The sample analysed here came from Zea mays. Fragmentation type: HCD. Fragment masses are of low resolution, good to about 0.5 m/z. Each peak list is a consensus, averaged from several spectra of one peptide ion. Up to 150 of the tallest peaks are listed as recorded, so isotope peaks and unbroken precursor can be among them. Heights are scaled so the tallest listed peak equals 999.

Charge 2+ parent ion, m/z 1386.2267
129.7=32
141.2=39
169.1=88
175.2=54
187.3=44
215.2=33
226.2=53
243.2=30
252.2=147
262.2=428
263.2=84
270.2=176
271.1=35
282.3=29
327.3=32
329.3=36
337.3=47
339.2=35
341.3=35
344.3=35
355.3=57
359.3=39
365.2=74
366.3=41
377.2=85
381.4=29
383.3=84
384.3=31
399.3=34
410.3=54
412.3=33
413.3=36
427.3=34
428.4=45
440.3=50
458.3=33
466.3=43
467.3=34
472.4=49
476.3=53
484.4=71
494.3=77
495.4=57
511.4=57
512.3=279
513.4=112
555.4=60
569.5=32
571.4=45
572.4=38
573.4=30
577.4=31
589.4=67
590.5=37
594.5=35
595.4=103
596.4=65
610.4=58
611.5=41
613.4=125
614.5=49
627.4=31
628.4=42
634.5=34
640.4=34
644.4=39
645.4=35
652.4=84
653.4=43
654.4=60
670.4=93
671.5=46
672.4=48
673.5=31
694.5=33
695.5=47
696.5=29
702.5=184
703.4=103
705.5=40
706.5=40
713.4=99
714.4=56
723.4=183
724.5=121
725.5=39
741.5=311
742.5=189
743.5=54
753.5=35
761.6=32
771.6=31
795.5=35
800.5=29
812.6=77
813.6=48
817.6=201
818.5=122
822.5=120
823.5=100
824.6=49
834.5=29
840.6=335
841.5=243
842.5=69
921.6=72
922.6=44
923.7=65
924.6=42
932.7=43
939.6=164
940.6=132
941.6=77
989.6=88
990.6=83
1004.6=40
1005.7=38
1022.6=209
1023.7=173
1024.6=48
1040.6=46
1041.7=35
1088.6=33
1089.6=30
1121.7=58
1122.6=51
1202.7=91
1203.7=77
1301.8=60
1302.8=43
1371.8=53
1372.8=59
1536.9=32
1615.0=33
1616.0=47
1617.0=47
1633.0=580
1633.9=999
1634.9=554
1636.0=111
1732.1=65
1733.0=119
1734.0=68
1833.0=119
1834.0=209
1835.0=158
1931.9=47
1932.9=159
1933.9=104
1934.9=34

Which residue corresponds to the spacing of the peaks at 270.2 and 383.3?
The gap equals 113.1 and corresponds to leucine or isoleucine (L/I), which has a residue mass of 113.1.

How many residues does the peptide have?
Peptide length = 27 residues.

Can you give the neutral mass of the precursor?
Using (m/z − 1.00728) × 2, the mass is 2770.439 Da.

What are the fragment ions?
175.2: y(1)
262.2: y(2)
377.2: y(3)
476.3: y(4)
589.4: y(5)
702.5: y(6)
817.6: y(7)
932.7: y(8)
989.6: y(9)
1088.6: y(10)
1202.7: y(11)
1301.8: y(12)
1633.0: y(15)
1732.1: y(16)
1833.0: y(17)
169.1: b(2)
270.2: b(3)
383.3: b(4)
512.3: b(5)
613.4: b(6)
670.4: b(7)
741.5: b(8)
840.6: b(9)
939.6: b(10)
1040.6: b(11)
359.3: y(3)-H2O
458.3: y(4)-H2O
800.5: y(7)-NH3
1616.0: y(15)-NH3
252.2: b(3)-H2O
365.2: b(4)-H2O
494.3: b(5)-H2O
595.4: b(6)-H2O
652.4: b(7)-H2O
723.4: b(8)-H2O
822.5: b(9)-H2O
921.6: b(10)-H2O
1022.6: b(11)-H2O
1121.7: b(12)-H2O
141.2: a(2)
355.3: a(4)
484.4: a(5)
713.4: a(8)
812.6: a(9)
384.3: b(4) isotope
513.4: b(5) isotope
614.5: b(6) isotope
671.5: b(7) isotope
703.4: y(6) isotope
742.5: b(8) isotope
818.5: y(7) isotope
1023.7: b(11)-H2O isotope
1041.7: b(11) isotope
1122.6: b(12)-H2O isotope
1203.7: y(11) isotope
1302.8: y(12) isotope
1617.0: y(15)-NH3 isotope

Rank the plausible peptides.
PATLETGAVVTVPSFVNVGDDILVDSR (almost certain)